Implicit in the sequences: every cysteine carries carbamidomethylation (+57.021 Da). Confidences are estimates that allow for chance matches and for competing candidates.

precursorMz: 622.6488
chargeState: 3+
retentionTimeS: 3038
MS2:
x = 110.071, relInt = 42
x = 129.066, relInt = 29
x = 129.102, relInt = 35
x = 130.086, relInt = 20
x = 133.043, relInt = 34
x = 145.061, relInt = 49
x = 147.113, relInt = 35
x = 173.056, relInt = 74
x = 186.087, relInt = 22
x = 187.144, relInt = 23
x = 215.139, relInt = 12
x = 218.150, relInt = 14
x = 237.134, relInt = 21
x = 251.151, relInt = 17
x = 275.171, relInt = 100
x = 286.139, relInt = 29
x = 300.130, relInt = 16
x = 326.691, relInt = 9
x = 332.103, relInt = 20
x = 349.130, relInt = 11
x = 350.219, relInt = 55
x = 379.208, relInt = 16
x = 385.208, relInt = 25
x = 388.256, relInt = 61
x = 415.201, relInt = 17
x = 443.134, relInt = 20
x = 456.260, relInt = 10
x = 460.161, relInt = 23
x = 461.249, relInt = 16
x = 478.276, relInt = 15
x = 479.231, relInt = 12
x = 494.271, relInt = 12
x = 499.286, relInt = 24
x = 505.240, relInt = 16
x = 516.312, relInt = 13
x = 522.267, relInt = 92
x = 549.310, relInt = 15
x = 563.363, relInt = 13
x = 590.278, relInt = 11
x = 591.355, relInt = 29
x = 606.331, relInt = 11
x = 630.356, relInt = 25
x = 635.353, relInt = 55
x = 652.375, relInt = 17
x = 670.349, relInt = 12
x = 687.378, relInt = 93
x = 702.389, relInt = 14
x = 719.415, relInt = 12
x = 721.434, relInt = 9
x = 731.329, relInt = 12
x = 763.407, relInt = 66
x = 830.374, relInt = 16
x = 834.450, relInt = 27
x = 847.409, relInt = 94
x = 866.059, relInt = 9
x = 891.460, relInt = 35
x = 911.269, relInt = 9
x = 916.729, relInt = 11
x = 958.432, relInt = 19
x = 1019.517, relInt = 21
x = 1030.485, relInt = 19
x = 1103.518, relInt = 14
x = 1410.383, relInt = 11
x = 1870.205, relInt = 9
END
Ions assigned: 275.171: y3, 847.409: y8, 687.378: y7, 522.267: b4, 173.056: b1, 763.407: b6, 388.256: y4, 635.353: b5, 350.219: IVH internal, 145.061: a1, 110.071: Imm-H, 129.102: y1-H2O, 147.113: y1, 891.460: b8, 133.043: Imm-C(cam), 286.139: b2, 129.066: AG internal, 834.450: b7, 630.356: y6, 385.208: b3, 499.286: y5-NH3, 460.161: QCGN internal, 186.087: GQ internal, 1019.517: b9, 237.134: VH internal, 130.086: y1-NH3, 332.103: CGN internal, 958.432: y9-NH3, 251.151: HL internal, 379.208: HLQ internal, 830.374: y8-NH3, 300.130: GNQ internal, 478.276: VHLQ internal, 1103.518: y11, 218.150: y2, 516.312: y5, 731.329: b13-NH3^2, 494.271: a4, 670.349: y7-NH3, 590.278: b10^2
Peptide call: [Carbamyl]-EIVHLQAGQCGNQIGAK - 50% or [Carbamyl]-EIVHIQAGQCGNQIGAK - 50%
I/L variants: identical fragment masses.

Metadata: The sample was prepared from Homo sapiens. The digestion used trypsin. Fragmented using HCD.